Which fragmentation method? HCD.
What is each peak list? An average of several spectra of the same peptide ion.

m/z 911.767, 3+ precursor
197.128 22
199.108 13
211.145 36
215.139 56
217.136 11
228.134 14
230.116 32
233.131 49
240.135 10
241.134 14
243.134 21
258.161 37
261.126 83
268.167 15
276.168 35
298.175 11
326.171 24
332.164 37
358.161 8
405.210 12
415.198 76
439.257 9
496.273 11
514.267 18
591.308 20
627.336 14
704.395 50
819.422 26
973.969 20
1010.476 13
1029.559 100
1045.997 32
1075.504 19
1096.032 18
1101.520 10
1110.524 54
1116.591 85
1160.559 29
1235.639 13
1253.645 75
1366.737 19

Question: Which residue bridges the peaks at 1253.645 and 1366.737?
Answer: A difference of 113.092 is observed; it matches leucine or isoleucine (L/I), residue mass 113.084.

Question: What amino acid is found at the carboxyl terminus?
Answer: It is arginine (R).

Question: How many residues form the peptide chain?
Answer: 22 residues long.

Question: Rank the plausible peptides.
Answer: DLWVASSC[Glutathione]SLLHSPIDLSVETR
Reliability: 0.99

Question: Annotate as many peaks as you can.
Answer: PI internal = 211.145 | y2-18 = 258.161 | y2 = 276.168 | SPI internal = 298.175 | PID internal = 326.171 | y3 = 405.210 | b3 = 415.198 | PIDL internal = 439.257 | b4 = 514.267 | y5 = 591.308 | y6 = 704.395 | y7 = 819.422 | y9 = 1029.559 | y18-18^2 = 1101.520 | y18^2 = 1110.524 | y10 = 1116.591 | y11-18 = 1235.639 | y11 = 1253.645 | y12 = 1366.737

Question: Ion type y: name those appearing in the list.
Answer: y2, y3, y5, y6, y7, y9, y10, y11, y12 and y18.